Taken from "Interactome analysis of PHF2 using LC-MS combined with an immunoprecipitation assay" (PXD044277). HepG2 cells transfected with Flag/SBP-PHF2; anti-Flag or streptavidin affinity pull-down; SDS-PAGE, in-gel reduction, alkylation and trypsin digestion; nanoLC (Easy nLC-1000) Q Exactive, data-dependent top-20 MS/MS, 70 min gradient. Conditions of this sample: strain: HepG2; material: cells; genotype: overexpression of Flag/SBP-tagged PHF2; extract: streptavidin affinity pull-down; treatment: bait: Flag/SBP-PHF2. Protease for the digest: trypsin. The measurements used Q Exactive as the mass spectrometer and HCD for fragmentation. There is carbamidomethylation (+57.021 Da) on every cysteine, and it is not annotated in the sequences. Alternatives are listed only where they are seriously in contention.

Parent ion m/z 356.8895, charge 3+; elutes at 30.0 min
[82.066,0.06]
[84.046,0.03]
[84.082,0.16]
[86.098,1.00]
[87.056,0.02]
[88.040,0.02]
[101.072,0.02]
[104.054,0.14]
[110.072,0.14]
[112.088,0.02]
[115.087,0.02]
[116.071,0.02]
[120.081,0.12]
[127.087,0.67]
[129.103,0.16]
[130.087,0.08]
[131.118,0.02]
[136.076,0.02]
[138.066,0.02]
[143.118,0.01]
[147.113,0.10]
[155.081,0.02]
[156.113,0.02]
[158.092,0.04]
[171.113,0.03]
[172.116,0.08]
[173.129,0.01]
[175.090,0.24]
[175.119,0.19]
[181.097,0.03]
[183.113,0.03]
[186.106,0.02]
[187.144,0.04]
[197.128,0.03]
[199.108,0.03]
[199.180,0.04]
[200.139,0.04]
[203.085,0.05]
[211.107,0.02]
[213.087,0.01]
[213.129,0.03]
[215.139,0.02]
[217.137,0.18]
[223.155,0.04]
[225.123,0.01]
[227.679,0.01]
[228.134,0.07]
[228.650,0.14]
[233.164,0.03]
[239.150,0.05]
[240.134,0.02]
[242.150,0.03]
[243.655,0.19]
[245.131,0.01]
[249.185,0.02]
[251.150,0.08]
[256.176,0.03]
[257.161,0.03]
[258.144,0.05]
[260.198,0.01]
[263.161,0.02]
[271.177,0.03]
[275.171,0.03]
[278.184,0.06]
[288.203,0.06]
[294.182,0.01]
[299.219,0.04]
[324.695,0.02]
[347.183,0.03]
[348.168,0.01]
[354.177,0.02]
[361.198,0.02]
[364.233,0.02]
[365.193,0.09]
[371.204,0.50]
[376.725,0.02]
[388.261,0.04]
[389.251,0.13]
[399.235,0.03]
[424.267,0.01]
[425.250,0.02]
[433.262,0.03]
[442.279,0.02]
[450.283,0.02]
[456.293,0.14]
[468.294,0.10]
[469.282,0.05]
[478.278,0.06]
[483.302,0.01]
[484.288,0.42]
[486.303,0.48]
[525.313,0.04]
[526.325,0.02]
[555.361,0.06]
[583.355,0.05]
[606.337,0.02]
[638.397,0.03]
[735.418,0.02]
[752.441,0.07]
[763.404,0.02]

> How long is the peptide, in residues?
Residue count: 9.

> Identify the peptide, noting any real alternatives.
VRDIVPTLR
Probability: 99%

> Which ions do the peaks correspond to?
{"86.098": "imm. L/I", "371.204": "b3", "486.303": "y4", "484.288": "b4", "175.119": "y1", "243.655": "y4++", "456.293": "a4", "389.251": "y3", "468.294": "y4-H2O", "555.361": "a5", "288.203": "y2", "239.150": "b2-NH3", "583.355": "b5", "158.092": "y1-NH3", "187.144": "int TL-CO", "199.108": "int PT", "256.176": "b2", "171.113": "int PT-CO", "181.097": "int PT-H2O", "271.177": "y2-NH3", "197.128": "int VP", "215.139": "int TL", "186.106": "b3++", "112.088": "imm. R-NH3", "354.177": "b3-NH3", "88.040": "imm. D"}

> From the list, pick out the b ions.
b2, b3, b4 and b5.

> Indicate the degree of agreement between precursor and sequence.
Calculated m/z: 356.8890; error: +1.4 ppm.

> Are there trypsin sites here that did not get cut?
Yes; the enzyme missed 1, after R2.